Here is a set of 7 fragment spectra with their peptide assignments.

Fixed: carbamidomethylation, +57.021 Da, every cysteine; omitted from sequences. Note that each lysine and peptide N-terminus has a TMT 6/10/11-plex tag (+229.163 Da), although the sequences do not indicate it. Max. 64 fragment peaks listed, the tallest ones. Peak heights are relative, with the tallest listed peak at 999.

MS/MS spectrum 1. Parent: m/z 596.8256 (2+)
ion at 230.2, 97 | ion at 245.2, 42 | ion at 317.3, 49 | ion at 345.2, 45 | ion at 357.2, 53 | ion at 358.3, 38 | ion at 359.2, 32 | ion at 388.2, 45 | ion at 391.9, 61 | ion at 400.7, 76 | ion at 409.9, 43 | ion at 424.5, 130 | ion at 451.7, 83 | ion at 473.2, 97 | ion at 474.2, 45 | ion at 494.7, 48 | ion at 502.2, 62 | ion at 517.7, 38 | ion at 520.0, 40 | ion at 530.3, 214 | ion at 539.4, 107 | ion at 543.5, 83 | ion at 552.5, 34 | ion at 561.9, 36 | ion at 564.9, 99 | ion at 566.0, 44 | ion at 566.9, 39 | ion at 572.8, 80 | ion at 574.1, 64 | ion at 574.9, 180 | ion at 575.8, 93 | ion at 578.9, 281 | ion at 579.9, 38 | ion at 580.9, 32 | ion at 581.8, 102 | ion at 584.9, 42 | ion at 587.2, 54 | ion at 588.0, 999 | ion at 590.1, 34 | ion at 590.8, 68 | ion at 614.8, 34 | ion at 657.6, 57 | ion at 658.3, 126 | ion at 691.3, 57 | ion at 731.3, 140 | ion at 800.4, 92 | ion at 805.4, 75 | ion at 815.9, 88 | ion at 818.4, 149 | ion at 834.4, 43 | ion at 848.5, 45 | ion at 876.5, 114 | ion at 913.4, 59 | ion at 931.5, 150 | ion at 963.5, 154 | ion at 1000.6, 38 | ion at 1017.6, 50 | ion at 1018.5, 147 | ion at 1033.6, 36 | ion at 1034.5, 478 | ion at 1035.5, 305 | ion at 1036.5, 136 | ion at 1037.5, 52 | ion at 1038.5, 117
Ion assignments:
y6	691.3
y7	805.4
y8	876.5
b1	317.3
b2	388.2
b3	502.2
b5	731.3
b6	818.4
b7	931.5
b8	1018.5
y2-NH3	245.2
y3-H2O	357.2
b6-H2O	800.4
b7-H2O	913.4
b8-H2O	1000.6
precursor-H2O++	588.0
Leading candidate: SANTQSISR (high, 99%)
PTMs: only the fixed ones
Elemental formula: C45[13C]4H86N15[15N]O18
Calculated mass: 1191.6411 Da
Precursor error: -3.7 ppm
Observed mass: 1191.637 Da
Order taken from the database: T4-Q5

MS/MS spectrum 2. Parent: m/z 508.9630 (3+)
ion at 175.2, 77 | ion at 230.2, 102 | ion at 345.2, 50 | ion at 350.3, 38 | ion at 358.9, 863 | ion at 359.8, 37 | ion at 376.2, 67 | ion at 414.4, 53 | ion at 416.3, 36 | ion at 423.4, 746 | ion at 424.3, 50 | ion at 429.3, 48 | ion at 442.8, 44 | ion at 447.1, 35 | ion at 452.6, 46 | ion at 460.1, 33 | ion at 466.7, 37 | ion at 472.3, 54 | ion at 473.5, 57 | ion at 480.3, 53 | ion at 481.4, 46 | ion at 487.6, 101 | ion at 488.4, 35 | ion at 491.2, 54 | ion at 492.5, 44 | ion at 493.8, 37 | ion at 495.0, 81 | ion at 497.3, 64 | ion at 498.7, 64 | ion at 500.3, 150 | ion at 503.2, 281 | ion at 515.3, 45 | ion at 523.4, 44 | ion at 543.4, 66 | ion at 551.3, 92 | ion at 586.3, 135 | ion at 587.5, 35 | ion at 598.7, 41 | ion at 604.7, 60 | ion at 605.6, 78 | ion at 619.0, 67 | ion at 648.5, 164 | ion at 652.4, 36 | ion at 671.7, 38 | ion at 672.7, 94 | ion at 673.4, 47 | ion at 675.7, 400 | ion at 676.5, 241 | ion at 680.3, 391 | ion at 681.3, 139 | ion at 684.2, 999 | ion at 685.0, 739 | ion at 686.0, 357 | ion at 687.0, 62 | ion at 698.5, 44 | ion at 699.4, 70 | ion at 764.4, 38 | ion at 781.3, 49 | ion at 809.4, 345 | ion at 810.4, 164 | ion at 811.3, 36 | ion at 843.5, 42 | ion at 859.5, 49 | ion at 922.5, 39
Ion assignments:
y1	175.2
y4++	358.9
y5++	423.4
y6++	487.6
b2	480.3
b3	551.3
b4	680.3
b5	809.4
b6	922.5
b8++	675.7
y3-NH3	586.3
precursor-H2O+++	503.2
y3-NH3 13C	587.5
b4 13C	681.3
b5 13C	810.4
Leading candidate: SYAEELAKR (high, 99%)
PTMs: only the fixed ones
Elemental formula: C62[13C]8H115N15[15N]2O20
Calculated mass: 1523.8713 Da
Precursor error: -2.7 ppm
Observed mass: 1523.867 Da
Order taken from the database: S1-Y2, A7-K8

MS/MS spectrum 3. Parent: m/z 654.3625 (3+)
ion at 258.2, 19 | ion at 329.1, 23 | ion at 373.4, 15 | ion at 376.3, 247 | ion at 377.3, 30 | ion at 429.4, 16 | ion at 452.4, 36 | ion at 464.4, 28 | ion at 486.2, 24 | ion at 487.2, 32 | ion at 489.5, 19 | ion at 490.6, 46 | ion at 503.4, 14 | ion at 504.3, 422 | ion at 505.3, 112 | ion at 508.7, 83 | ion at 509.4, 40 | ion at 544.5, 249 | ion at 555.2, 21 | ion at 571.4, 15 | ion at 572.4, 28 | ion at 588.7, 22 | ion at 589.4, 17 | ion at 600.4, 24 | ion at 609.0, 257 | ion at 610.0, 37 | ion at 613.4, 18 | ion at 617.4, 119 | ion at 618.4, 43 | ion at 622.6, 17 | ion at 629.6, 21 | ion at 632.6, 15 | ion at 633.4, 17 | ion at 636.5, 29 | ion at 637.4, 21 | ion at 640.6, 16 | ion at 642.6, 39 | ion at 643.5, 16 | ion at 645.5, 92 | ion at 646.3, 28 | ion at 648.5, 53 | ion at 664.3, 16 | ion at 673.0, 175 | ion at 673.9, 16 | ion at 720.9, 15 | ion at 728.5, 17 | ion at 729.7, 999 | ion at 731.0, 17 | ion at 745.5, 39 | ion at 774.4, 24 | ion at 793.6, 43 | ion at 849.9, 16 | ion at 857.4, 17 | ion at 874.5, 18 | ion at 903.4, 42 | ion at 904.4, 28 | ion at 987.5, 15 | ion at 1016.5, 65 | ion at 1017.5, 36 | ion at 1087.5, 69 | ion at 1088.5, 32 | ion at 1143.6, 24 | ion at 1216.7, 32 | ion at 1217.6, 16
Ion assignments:
y1	376.3
y2	504.3
y3	617.4
y4	745.5
b4	646.3
b5	774.4
b6	903.4
b6++	452.4
b7	1016.5
b7++	508.7
b8	1087.5
b8++	544.5
b9	1216.7
b9++	609.0
b10++	673.0
b11++	729.7
b12++	793.6
y2-NH3	487.2
y6-H2O++	464.4
y1 13C	377.3
y2 13C	505.3
y3 13C	618.4
b6 13C	904.4
b7 13C	1017.5
b8 13C	1088.5
b9 13C	1217.6
Leading candidate: DMGIQELAEQLQK (high, 99%)
PTMs: only the fixed ones
Elemental formula: C79[13C]8H147N19[15N]2O27S
Calculated mass: 1960.0705 Da
Precursor error: -2.5 ppm
Observed mass: 1960.066 Da
Order taken from the database: D1-I4

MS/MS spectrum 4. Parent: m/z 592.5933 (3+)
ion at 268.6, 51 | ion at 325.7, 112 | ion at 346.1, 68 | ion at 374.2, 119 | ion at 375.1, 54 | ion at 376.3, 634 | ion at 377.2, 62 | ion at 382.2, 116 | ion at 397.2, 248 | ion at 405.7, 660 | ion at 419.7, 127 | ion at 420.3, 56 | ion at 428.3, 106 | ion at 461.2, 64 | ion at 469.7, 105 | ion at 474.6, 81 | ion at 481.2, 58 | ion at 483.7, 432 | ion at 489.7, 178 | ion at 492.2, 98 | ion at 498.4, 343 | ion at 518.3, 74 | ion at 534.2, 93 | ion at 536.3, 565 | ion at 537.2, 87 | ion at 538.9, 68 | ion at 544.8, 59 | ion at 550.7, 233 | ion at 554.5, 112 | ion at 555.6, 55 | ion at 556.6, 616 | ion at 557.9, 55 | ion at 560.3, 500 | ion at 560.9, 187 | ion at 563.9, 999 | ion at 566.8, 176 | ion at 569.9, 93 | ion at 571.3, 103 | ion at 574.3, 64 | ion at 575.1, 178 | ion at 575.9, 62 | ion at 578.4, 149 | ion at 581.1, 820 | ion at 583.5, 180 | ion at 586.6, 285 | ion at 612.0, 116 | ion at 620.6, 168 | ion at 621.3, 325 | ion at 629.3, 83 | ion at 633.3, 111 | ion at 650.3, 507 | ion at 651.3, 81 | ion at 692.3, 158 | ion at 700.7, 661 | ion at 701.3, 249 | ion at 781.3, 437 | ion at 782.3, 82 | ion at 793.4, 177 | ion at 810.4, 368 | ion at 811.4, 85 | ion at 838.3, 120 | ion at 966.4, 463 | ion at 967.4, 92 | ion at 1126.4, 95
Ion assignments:
y1	376.3
y2	536.3
y2++	268.6
y3	650.3
y3++	325.7
y4	810.4
y4++	405.7
y5++	469.7
y6++	498.4
y7++	578.4
b2	374.2
b3	534.2
b5	781.3
b6	838.3
b6++	419.7
b7	966.4
b7++	483.7
b8	1126.4
b8++	563.9
b9++	620.6
b10++	700.7
y2-H2O	518.3
y3-NH3	633.3
y4-NH3	793.4
b5-H2O++	382.2
a2	346.1
precursor-H2O+++	586.6
y1 13C	377.2
y2 13C	537.2
y3 13C	651.3
b5 13C	782.3
y4 13C	811.4
b7 13C	967.4
Leading candidate: GSCSCGQCNCK (high, 99%)
PTMs: only the fixed ones
Elemental formula: C61[13C]8H116N20[15N]2O24S4
Calculated mass: 1774.7625 Da
Precursor error: -2.5 ppm
Observed mass: 1774.758 Da
Order taken from the database: G1-S2

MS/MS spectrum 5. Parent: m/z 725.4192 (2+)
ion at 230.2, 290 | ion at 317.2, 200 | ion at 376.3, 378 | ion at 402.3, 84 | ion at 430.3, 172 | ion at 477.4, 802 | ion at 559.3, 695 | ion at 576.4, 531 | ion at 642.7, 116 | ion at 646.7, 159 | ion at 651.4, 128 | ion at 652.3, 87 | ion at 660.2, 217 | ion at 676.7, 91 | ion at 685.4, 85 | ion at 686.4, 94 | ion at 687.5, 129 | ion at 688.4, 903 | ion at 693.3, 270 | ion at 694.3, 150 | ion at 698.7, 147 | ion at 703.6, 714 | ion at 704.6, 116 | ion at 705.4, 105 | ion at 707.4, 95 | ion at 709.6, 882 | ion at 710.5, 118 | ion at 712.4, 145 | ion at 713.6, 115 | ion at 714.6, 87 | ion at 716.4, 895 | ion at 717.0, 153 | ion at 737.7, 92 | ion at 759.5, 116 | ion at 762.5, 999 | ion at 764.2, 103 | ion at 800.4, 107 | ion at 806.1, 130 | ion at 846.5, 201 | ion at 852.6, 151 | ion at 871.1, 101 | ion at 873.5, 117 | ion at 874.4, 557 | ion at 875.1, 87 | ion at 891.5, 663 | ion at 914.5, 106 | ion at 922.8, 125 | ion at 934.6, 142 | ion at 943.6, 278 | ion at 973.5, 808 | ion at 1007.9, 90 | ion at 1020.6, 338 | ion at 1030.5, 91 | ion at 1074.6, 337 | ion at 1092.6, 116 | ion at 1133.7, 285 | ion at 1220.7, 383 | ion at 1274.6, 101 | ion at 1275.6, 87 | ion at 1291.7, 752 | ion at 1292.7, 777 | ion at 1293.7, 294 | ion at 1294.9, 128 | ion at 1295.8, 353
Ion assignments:
y1	376.3
y2	477.4
y3	576.4
y4	762.5
y5	891.5
y6	1020.6
y7	1133.7
b1	317.2
b2	430.3
b3	559.3
b4	688.4
b5	874.4
b6	973.5
b7	1074.6
y5-H2O	873.5
a2	402.3
a5	846.5
precursor-H2O++	716.4
Leading candidate: SLEEWVTK (high, 99%)
PTMs: only the fixed ones
Elemental formula: C61[13C]8H110N12[15N]2O19
Calculated mass: 1448.8281 Da
Precursor error: -2.9 ppm
Observed mass: 1448.824 Da
Order taken from the database: none

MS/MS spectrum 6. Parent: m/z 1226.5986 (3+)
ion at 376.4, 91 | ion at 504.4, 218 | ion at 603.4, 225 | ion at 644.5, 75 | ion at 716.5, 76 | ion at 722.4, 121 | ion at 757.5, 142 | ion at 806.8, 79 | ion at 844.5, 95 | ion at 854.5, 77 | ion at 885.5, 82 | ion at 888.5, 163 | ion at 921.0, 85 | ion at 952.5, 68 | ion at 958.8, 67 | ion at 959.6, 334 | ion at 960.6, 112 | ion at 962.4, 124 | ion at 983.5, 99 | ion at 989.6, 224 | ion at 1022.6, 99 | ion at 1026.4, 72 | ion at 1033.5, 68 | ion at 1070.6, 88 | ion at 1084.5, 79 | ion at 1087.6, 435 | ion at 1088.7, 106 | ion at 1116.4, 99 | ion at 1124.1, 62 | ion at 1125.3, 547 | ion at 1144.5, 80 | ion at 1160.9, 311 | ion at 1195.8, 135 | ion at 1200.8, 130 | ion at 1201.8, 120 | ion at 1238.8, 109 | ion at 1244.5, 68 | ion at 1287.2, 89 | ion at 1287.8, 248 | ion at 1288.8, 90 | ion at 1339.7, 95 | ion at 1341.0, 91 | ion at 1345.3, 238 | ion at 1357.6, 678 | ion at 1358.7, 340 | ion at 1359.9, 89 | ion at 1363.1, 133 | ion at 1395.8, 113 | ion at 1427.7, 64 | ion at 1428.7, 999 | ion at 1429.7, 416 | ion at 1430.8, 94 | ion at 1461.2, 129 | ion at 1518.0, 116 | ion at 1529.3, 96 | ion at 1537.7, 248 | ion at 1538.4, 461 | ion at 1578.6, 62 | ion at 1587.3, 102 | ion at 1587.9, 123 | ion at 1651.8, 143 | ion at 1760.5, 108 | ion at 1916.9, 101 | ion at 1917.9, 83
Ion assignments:
y1	376.4
y5	722.4
y6	885.5
y7	1022.6
y9	1238.8
y10	1339.7
y12++	806.8
y14++	921.0
y18++	1124.1
y22++	1345.3
y23++	1395.8
y24++	1461.2
y25++	1518.0
b4	644.5
b5	757.5
b6	888.5
b7	989.6
b11++	716.5
b17++	1033.5
b25++	1529.3
b28++	1651.8
y4-H2O	603.4
y21-H2O++	1287.8
b19-H2O++	1160.9
Leading candidate: SLTLLMTPDTEGSFDVECLTTDHYTGGMK (high, 99%)
PTMs: only the fixed ones
Elemental formula: C153[13C]8H255N35[15N]2O54S3
Calculated mass: 3676.7716 Da
Precursor error: +0.6 ppm
Observed mass: 3676.774 Da
Order taken from the database: S1-L4, P8-E11, G12-D15, V16-E17, C18-L19, T21-D22, G26-M28

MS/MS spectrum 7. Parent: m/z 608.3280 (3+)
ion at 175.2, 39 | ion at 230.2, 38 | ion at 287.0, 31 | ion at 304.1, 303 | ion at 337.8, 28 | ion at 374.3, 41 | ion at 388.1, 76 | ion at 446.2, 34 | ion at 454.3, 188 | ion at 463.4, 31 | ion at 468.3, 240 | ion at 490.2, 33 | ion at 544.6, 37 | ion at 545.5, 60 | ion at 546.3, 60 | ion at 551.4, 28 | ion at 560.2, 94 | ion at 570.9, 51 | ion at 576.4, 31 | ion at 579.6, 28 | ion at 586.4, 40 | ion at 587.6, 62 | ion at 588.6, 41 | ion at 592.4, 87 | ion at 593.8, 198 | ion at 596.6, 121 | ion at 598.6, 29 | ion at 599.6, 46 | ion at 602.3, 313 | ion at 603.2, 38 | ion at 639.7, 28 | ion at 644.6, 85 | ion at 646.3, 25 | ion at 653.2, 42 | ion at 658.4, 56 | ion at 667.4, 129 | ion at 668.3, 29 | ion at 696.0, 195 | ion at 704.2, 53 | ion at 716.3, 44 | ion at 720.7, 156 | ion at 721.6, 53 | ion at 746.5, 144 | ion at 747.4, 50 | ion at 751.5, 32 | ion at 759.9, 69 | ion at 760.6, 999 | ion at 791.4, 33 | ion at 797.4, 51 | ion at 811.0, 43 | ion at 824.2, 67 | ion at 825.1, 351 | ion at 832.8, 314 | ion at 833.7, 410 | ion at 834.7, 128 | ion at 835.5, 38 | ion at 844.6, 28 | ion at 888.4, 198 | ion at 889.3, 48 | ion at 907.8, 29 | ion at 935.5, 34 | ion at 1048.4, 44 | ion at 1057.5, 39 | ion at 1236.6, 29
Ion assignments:
y1	175.2
y2	304.1
y4	490.2
y7	791.4
y8	888.4
y9	1048.4
y11	1236.6
b1	587.6
b2++	337.8
b4	935.5
b4++	468.3
b6++	560.2
b8++	667.4
b9++	696.0
b10++	760.6
b11++	825.1
y8 13C	889.3
Leading candidate: KSTCPSTLGEER (high, 99%)
PTMs: only the fixed ones
Elemental formula: C70[13C]8H133N19[15N]2O26S
Calculated mass: 1821.9660 Da
Precursor error: -2.1 ppm
Observed mass: 1821.962 Da
Order taken from the database: T7-L8

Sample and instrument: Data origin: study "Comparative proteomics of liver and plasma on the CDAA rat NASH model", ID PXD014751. The sample was obtained from Rattus norvegicus. Recorded for this sample: strain: Han Wistar (RjHan:WI); time: 12 weeks on diet; diet: CDAA and CSAA animals mixed in one TMT plex. The protease here was trypsin. For these measurements the instrument was Orbitrap Fusion Lumos and fragmentation was done by CID. Expect fragment mass errors of up to 0.5 m/z.